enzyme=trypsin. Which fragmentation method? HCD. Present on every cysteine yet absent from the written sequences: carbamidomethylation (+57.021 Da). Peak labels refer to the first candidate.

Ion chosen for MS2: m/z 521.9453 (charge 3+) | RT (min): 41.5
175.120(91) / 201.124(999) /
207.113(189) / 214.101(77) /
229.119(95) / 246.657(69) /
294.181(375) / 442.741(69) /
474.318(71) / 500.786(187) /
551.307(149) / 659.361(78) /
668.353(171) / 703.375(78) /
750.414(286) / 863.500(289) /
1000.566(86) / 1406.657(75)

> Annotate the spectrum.
m/z 175.12: y1
m/z 750.41: y6
m/z 863.50: y7
m/z 1000.57: y8
m/z 500.79: y8²⁺
m/z 551.31: y9²⁺
m/z 668.35: y11²⁺
m/z 229.12: b2
m/z 659.36: y11-H2O²⁺
m/z 201.12: a2

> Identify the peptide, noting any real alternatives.
DISFTHIDLSLFR
Est. probability: 99%

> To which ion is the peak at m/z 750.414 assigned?
Assignment for m/z 750.414: y6, i.e. the last 6 residues (DLSLFR), charge 1+.

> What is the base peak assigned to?
Peak m/z 201.124 -> a2: the first 2 residues (DI), charge 1+, minus CO.